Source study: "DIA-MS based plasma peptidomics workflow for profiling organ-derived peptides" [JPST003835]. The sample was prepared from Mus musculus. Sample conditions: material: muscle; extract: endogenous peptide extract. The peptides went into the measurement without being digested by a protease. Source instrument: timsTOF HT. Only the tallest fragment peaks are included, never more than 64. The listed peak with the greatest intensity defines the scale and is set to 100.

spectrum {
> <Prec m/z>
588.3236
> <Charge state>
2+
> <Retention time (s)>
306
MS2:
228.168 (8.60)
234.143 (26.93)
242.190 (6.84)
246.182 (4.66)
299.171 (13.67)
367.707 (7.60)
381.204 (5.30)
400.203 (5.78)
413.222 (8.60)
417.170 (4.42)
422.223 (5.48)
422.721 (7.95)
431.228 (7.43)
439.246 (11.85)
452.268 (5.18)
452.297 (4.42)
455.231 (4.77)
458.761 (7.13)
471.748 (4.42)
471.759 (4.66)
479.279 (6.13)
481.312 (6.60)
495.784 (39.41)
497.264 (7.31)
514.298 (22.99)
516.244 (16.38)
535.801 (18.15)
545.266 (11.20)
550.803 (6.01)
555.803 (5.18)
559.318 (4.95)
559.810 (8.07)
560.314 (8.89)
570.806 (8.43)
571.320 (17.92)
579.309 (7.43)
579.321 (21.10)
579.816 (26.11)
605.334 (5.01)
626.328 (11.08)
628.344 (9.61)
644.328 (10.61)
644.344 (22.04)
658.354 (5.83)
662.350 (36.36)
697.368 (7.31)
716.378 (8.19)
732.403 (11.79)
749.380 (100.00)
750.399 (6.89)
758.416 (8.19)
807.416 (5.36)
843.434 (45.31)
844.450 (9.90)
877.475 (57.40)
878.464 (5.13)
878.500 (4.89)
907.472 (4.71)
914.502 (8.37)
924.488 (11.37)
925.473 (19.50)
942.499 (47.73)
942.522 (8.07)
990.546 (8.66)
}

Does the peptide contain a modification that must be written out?
None to report.

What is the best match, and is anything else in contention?
GQLKSGGSQVKS
Chance of being right: 0.99
Competing matches: n/a

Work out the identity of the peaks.
749.380 [y8]; 877.475 [y9]; 942.499 [b10]; 843.434 [b9]; 495.784 [y10²⁺]; 662.350 [y7]; 234.143 [y2]; 579.816 [precursor-NH3²⁺]; 514.298 [b5]; 644.344 [y7-H2O]; 579.321 [precursor-H2O²⁺]; 925.473 [b10-NH3]; 535.801 [b11²⁺]; 571.320 [b6]; 299.171 [b3]; 439.246 [y9²⁺]; 924.488 [b10-H2O]; 628.344 [b7]; 560.314 [y11²⁺ iso1]; 990.546 [y10]; 413.222 [b9-H2O²⁺]; 914.502 [a10]; 559.810 [y11²⁺]; 497.264 [b5-NH3]; 697.368 [b8-H2O]; 550.803 [y11-H2O²⁺]; 422.223 [b9²⁺]; 605.334 [y6]; 471.759 [b10²⁺]

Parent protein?
Svs2 protein (Semg1, Q3B802), residues 203 to 214 (not unique: other genes encoding it, 1).

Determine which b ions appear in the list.
b3, b5, b6, b7, b9, b10 and b11.